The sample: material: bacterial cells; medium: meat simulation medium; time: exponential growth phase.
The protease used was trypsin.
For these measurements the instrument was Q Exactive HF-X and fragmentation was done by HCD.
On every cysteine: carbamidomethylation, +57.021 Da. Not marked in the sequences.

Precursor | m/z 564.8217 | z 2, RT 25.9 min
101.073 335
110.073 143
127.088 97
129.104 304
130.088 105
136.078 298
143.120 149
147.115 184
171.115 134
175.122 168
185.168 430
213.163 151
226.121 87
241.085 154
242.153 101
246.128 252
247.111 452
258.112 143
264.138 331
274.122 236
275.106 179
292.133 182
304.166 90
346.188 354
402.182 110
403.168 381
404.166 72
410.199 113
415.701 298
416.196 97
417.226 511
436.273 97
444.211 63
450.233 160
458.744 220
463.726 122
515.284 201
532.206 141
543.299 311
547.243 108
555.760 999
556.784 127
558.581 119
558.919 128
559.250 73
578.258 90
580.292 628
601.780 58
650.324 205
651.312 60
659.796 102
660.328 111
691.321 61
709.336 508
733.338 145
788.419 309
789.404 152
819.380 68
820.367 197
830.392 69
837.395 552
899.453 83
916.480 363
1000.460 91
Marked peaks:
Imm-Q	101.073
y1-H2O+	129.104
y1-NH3+	130.088
y1+	147.115
a2+	185.168
b2+	213.163
y8-NH3++	450.233
y8++	458.744
y9++	515.284
y7+	788.419
y8-NH3+	899.453
y8+	916.480
Rank 1: VLQGERPMAK
Conf.: 0.70
Next best: anything else (confidence 0.30)
Observed mass: 1127.629 Da